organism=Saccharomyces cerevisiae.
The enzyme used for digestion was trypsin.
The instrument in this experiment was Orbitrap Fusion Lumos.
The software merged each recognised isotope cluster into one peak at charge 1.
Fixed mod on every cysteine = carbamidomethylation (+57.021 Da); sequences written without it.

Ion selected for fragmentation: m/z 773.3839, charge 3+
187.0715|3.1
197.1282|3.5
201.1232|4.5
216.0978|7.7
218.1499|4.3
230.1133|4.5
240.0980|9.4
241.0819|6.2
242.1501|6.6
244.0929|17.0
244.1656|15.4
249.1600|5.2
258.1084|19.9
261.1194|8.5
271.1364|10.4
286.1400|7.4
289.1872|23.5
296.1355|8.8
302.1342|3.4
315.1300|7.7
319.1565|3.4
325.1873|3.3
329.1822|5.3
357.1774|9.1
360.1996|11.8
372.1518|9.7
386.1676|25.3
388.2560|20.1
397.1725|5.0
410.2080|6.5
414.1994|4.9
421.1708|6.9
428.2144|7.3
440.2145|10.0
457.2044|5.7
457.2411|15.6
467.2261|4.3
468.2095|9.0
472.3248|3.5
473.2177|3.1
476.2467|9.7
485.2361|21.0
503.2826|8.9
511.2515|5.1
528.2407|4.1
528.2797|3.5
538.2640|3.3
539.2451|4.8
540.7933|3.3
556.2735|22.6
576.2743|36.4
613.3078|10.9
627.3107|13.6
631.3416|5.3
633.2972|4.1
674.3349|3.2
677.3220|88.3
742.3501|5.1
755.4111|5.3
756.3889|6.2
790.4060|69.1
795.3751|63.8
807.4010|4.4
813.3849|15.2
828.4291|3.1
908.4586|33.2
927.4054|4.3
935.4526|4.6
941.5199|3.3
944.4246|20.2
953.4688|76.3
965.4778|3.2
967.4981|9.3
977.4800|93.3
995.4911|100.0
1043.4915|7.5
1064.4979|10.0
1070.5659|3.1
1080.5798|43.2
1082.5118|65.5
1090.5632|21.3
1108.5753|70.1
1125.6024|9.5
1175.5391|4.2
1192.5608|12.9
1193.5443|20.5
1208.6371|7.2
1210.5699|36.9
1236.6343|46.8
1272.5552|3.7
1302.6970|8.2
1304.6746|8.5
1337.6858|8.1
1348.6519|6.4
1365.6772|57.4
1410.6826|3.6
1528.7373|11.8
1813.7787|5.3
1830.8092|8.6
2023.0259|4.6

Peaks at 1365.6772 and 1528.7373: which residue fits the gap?
The spacing comes out at 163.0601. That corresponds to tyrosine (Y), residue mass 163.0633.

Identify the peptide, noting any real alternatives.
TGHIRDDISIQEYLTSEANR (99%)

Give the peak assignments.
201.1232	internal IS
230.1133	internal QE-CO
240.0980	internal QE-H2O
242.1501	internal IQ
258.1084	internal QE
296.1355	b3
315.1300	internal EAN
329.1822	internal SIQ
360.1996	y3
421.1708	internal QEY
576.2743	y5
674.3349	b12-H2O^2
677.3220	y6
790.4060	y7
795.3751	b7
908.4586	b8
935.4526	y8-H2O
953.4688	y8
967.4981	a9
977.4800	b9-H2O
995.4911	b9
1064.4979	y9-H2O
1080.5798	a10
1082.5118	y9
1090.5632	b10-H2O
1108.5753	b10
1192.5608	y10-H2O
1193.5443	y10-NH3
1208.6371	a11
1210.5699	y10
1236.6343	b11
1337.6858	a12
1348.6519	b12-NH3
1365.6772	b12
1410.6826	y12
1528.7373	b13
2023.0259	y17

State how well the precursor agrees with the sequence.
Since the calculated m/z is 773.3839, the error works out to 0.0 ppm.

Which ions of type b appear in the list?
b3, b7, b8, b9, b10, b11, b12 and b13.

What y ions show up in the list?
y3, y5, y6, y7, y8, y9, y10, y12 and y17.

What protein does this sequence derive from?
Acetyl-CoA carboxylase (ACC1, Q00955), residues 1344 to 1363.